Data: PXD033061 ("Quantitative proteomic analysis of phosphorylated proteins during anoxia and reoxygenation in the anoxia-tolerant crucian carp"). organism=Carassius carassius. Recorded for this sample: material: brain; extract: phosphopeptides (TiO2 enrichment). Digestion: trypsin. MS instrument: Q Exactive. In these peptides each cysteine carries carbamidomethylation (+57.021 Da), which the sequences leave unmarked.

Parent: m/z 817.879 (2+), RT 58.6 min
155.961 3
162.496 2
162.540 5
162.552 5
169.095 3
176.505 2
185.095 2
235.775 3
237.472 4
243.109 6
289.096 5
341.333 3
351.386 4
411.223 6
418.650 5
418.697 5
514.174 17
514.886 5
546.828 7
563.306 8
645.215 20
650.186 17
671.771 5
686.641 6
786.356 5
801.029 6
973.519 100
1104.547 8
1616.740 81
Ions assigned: 563.306 = y5, 973.519 = y9, 1104.547 = y10, 289.096 = b2, 514.174 = b4-NH3, 645.215 = b5-NH3, 169.095 = PA internal, 243.109 = QN internal, 411.223 = PALE internal
What it could be: {"QCQNMPALESVTEK": 0.90}
Modifications: only the fixed ones
Matched intensity: 49%
Bonds covered: 4 of 13
Protein: non-specific serine/threonine protein kinase (LOC113112708, A0A6P6QLN3)
Location: 354-367
Neutral mass: 1633.743 Da
Residues whose order the peaks leave open: Q1-C2, Q3-N4, P6-E9, S10-K14